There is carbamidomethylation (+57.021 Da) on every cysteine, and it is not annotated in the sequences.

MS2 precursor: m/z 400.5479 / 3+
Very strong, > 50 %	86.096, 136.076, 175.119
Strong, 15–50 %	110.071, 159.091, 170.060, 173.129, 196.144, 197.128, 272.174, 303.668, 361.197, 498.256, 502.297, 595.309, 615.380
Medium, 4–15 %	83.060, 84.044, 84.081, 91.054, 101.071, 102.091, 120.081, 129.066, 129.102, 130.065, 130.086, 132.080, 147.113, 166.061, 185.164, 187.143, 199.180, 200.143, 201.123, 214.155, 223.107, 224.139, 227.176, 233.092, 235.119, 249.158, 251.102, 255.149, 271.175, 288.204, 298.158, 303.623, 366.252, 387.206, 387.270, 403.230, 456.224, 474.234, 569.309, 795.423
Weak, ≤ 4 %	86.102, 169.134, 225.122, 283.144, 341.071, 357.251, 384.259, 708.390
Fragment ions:
* 84.044 = immonium Q-NH3
* 86.096 = immonium L/I
* 101.071 = a1
* 110.071 = immonium H
* 136.076 = immonium Y
* 159.091 = immonium W
* 173.129 = internal SL-CO
* 175.119 = y1
* 201.123 = internal SL
* 214.155 = a2
* 223.107 = internal YS-CO
* 224.139 = b2-H2O
* 225.122 = b2-NH3
* 233.092 = internal YS-H2O
* 235.119 = internal PH
* 251.102 = internal YS
* 298.158 = y4^2
* 361.197 = y2
* 387.206 = b3-H2O
* 474.234 = b4-H2O
* 498.256 = y3
* 595.309 = y4
* 708.390 = y5
* 795.423 = y6
Putative peptide: QLYSLPHWR (confident, 99%)
Elemental formula: C57H82N16O13; Backbone bonds with an ion: 6 of 8; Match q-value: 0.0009; Protein match: Exostosin-like 3 (EXTL3, O43909); Protein positions: 259-267; Protein's organism: Homo sapiens; Observed mass: 1198.622 Da

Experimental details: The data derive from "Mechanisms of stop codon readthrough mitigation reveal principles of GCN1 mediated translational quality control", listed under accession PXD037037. The study's record names Caenorhabditis elegans and Homo sapiens. Proteins were proteolysed with trypsin. Fragment spectra were generated by HCD and measured on Q Exactive HF.